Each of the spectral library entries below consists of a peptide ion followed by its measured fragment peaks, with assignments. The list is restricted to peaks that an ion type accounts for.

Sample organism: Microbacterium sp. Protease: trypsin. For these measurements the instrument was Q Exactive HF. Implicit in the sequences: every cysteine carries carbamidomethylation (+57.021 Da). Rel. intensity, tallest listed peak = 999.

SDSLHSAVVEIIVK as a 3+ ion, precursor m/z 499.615
110.072 , 999 = H immonium;
129.102 , 460 = y1-H2O;
130.086 , 373 = y1-NH3;
147.113 , 744 = y1;
173.128 , 197 = internal SL-CO;
175.071 , 695 = a2;
183.113 , 49 = internal SL-H2O;
185.165 , 136 = internal IV-CO;
199.180 , 74 = internal II-CO;
201.123 , 195 = internal SL;
203.066 , 549 = b2;
213.158 , 41 = internal IV;
215.139 , 69 = internal EI-CO;
225.097 , 140 = internal HS;
227.175 , 75 = internal II;
228.171 , 73 = y2-H2O;
229.118 , 269 = internal VE;
243.133 , 266 = internal EI;
246.181 , 638 = y2;
320.171 , 54 = internal SLH-H2O;
338.184 , 173 = internal SLH;
342.201 , 185 = internal VEI;
356.218 , 141 = internal EII;
359.264 , 302 = y3;
425.211 , 67 = internal SLHS;
441.268 , 49 = internal VVEI;
455.288 , 75 = internal VEII;
472.348 , 372 = y4;
540.241 , 141 = b5;
583.386 , 63 = y5-H2O;
601.393 , 332 = y5;
609.256 , 44 = b6-H2O;
627.269 , 49 = b6;
680.292 , 219 = b7-H2O;
698.306 , 251 = b7;
700.464 , 381 = y6;
779.368 , 139 = b8-H2O;
797.376 , 343 = b8;
799.527 , 73 = y7;
870.560 , 118 = y8;
896.449 , 45 = b9;
957.601 , 224 = y9
ID confidence: 99%